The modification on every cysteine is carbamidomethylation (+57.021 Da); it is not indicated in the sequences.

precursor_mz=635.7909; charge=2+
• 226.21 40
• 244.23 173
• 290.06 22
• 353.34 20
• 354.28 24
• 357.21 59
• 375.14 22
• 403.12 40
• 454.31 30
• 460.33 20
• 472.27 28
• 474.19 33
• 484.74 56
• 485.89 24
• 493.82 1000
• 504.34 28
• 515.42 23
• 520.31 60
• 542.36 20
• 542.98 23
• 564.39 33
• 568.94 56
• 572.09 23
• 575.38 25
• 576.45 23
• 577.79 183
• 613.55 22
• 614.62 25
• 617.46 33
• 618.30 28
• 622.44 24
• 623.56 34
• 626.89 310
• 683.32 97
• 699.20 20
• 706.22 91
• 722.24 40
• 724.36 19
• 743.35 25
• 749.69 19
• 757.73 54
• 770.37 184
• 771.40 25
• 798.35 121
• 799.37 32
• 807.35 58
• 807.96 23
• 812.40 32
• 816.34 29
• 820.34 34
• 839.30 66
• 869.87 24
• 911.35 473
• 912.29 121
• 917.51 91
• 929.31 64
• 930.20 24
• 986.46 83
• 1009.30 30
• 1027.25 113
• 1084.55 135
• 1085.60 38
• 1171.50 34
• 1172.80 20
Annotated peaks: {"244.23": "y2", "357.21": "y3", "520.31": "y4", "683.32": "y5", "770.37": "y6", "917.51": "y7", "1084.55": "y8", "1171.50": "y9", "1027.25": "b8", "226.21": "y2-H2O", "986.46": "y8-H3PO4", "493.82": "y8-H3PO4^2", "403.12": "b4-H3PO4", "816.34": "b7-H3PO4", "929.31": "b8-H3PO4", "1009.30": "b8-H2O", "626.89": "parent-H2O^2", "771.40": "y6+i", "930.20": "b8-H3PO4+i", "1085.60": "y8+i"}
What it could be:
- VSS(ph)FSYYIPK (confidence 0.98)
Modified residues: phosphorylation on S3
Chemical formula: C58H84N11O19P
Theoretical neutral mass: 1269.5683 Da
Mass error: -0.8 ppm
Measured neutral mass: 1269.567 Da

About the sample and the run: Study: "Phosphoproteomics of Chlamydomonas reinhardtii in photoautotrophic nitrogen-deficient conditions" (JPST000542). Phosphopeptide-enriched digests of Chlamydomonas cells analysed by LC-MS/MS on an LTQ Orbitrap. Conditions of this sample: organism: Chlamydomonas reinhardtii; material: cells; genotype: tar1-1 mutant; medium: photoautotrophic, nitrogen-deficient, air with 5% CO2. Proteolytic enzyme: trypsin. Acquisition instrument: LTQ Orbitrap. Fragment tolerance: 0.5 m/z.